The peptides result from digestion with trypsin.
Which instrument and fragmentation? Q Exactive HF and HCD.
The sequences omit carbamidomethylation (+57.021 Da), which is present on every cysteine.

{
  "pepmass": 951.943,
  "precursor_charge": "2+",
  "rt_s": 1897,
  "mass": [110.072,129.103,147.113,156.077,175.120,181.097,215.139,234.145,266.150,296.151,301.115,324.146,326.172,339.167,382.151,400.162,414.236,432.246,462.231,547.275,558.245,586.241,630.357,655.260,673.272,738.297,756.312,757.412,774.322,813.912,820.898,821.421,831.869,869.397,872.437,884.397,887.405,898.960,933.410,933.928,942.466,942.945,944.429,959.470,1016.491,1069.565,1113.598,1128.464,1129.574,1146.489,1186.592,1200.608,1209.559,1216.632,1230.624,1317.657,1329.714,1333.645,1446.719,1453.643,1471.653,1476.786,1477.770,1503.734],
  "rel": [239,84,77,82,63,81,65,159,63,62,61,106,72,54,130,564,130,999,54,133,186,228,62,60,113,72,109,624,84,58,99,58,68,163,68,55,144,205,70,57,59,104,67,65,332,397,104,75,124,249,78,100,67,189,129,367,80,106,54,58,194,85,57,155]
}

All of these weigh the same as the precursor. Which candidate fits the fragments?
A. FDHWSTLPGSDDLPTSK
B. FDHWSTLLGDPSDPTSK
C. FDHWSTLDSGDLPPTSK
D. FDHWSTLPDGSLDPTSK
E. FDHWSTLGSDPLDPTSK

The answer is E, FDHWSTLGSDPLDPTSK.

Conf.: 99%
Peak annotations:
* 110.072 = imm H
* 129.103 = y1-H2O
* 147.113 = y1
* 215.139 = int TL
* 234.145 = y2
* 296.151 = int HW-CO
* 324.146 = int HW
* 326.172 = int DPL
* 382.151 = b3-H2O
* 400.162 = b3
* 414.236 = y4-H2O
* 432.246 = y4
* 547.275 = y5
* 558.245 = a4
* 586.241 = b4
* 655.260 = b5-H2O
* 673.272 = b5
* 756.312 = b6-H2O
* 757.412 = y7
* 774.322 = b6
* 820.898 = y15^2
* 869.397 = b7-H2O
* 872.437 = y8
* 887.405 = b7
* 942.945 = parent-H2O^2
* 944.429 = b8
* 959.470 = y9
* 1016.491 = y10
* 1129.574 = y11
* 1146.489 = b10
* 1230.624 = y12
* 1317.657 = y13
* 1453.643 = b13-H2O
* 1471.653 = b13
* 1503.734 = y14